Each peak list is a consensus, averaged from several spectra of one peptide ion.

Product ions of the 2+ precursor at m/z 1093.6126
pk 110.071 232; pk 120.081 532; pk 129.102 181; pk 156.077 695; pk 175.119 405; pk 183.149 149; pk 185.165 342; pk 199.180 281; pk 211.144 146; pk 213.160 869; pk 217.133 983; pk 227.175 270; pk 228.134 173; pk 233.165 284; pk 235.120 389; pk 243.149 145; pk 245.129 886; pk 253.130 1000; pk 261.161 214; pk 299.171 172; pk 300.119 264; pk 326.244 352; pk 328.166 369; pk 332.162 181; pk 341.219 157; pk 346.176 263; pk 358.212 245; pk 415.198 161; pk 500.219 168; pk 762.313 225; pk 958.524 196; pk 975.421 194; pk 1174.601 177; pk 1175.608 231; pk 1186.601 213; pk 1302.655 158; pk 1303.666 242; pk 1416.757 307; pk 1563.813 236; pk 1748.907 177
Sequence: VLLLNAFLQSEITQQELAR
Reliability: 90%
Lower-ranked matches: -
Modifications: none
Calculated mass: 2185.2107 Da
Bonds covered: 6 of 18
Species: Escherichia coli
Order taken from the database: V1-L2, L4-L8, S10-E11, I12-A18
Fragment assignments: 120.081: Imm-F; 175.119: y1+; 185.165: a2+; 213.160: b2+; 299.171: internal LNA; 326.244: b3+; 341.219: internal LLN; 958.524: y8+; 1174.601: y10+; 1175.608: y10+ iso1; 1302.655: y11+; 1303.666: y11+ iso1

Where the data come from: Sample organism: Escherichia coli. Fragmented using HCD.